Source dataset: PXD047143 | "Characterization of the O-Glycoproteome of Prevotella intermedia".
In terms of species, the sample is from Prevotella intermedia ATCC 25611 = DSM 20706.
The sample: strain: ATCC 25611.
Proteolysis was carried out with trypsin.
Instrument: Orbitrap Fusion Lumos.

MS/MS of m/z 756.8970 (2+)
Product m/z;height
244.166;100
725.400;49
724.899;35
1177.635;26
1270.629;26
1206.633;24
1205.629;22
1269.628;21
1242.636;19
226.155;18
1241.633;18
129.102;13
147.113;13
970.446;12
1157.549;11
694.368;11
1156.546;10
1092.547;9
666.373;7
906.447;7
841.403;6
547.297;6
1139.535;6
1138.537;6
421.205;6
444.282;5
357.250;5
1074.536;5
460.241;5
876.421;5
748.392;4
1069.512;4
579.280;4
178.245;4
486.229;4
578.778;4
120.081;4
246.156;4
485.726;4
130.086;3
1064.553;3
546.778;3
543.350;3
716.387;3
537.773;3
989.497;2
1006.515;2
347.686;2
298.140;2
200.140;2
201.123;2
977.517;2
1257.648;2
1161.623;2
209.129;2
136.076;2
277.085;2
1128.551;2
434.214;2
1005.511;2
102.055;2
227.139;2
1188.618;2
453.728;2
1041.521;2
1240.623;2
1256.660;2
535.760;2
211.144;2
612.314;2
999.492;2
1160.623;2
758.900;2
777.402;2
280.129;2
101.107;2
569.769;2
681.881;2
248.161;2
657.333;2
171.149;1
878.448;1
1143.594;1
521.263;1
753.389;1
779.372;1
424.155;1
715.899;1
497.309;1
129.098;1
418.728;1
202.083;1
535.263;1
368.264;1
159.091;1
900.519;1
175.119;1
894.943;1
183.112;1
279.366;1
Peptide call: RYNLFM(+15.99)EVSLPK (0.99)
Elemental formula: C69H109N17O19S; Mass error: -0.8 ppm; Matched intensity: 80%; Cleavages seen: 9 of 11; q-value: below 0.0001; From protein: Uncharacterized protein (D2S45_08485, A0A3R8HI37); Neutral mass: 1511.779 Da
Peak annotations: 244.166: y2, 725.400: parent-CH4SO++ isotope, 724.899: parent-CH4SO++, 1270.629: b10 isotope, 1206.633: b10-CH4SO isotope, 1205.629: b10-CH4SO, 1269.628: b10, 1242.636: a10 isotope, 226.155: y2-H2O, 1241.633: a10, 129.102: y1-H2O, 147.113: y1, 970.446: b7, 1157.549: b9 isotope, 694.368: b5, 1156.546: b9, 1092.547: b9-CH4SO, 666.373: a5, 906.447: b7-CH4SO, 841.403: b6, 547.297: b4, 1139.535: b9-H2O isotope, 1138.537: b9-H2O, 421.205: b6++, 444.282: y4, 357.250: y3, 748.392: parent-NH3++, 1069.512: b8, 579.280: b9++ isotope, 486.229: b7++ isotope, 578.778: b9++, 120.081: imm F, 485.726: b7++, 130.086: y1-NH3, 543.350: y5, 136.076: imm Y, 1128.551: a9, 434.214: b3, 1005.511: b8-CH4SO, 102.055: imm E, 227.139: y2-NH3, 1041.521: a8, 777.402: b6-CH4SO, 101.107: imm K, 569.769: b9-H2O++, 424.155: internal FM(+15.99)E, 535.263: b8++